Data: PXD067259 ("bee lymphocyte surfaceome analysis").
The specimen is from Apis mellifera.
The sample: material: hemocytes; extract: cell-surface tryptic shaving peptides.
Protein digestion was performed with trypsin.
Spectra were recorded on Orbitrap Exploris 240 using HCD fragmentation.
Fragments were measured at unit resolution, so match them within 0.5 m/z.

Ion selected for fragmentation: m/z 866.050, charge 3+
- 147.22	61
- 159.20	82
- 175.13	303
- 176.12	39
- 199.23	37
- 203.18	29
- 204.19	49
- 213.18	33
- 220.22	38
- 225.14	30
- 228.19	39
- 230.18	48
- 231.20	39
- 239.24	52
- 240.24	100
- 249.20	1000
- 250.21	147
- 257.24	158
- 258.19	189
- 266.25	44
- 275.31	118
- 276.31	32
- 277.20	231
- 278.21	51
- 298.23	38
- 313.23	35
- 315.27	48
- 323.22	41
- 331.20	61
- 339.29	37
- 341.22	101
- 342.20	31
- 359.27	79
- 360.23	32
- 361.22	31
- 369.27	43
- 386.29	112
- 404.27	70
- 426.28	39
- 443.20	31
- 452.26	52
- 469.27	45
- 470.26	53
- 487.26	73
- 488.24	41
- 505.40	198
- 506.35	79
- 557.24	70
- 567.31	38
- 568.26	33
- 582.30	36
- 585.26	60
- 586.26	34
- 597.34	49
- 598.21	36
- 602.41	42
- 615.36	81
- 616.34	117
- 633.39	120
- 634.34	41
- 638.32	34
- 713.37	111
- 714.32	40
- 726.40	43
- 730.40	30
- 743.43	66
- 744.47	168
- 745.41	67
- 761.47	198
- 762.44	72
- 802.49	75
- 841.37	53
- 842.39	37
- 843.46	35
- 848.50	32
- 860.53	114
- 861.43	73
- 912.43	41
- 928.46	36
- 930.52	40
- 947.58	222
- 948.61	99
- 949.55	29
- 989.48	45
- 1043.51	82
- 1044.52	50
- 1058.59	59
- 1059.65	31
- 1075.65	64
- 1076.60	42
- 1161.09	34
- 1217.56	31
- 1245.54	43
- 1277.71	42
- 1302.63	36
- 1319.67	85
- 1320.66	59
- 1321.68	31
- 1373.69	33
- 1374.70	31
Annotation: y_1 +K = 147.22 | y_2 +Q = 275.31 | y_3 +E = 404.27 | y_4 +T = 505.40 | y_5 +Q = 633.39 | y_6 +Q = 761.47 | y_7 +V = 860.53 | y_8 +S = 947.58 | y_9 +Q = 1075.65 | y_10 +W[Oxidation] = 1277.71 | b_2 +YI = 277.20 | b_8 = 989.48 | b_11 +QSD = 1319.67 | y_2-H2O = 257.24 | y_2-NH3 = 258.19 | y_3-H2O = 386.29 | y_5-H2O = 615.36 | y_5-NH3 = 616.34 | y_6-H2O = 743.43 | y_6-NH3 = 744.47 | y_8-NH3 = 930.52 | y_9-NH3 = 1058.59 | a_2 = 249.20 | y_4 M+1 = 506.35 | y_5 M+1 = 634.34 | y_6-NH3 M+1 = 745.41 | y_6 M+1 = 762.44 | y_8 M+1 = 948.61 | y_9-NH3 M+1 = 1059.65 | y_9 M+1 = 1076.60 | b_11 M+1 = 1320.66
Best candidate: YIMDNSHQQSDW[Oxidation]QSVQQTEQK
Probability correct: 0.75
Not ruled out: YIM[Oxidation]DNSHQQSDWQSVQQTEQK, 0.20
Observed mass: 2595.128 Da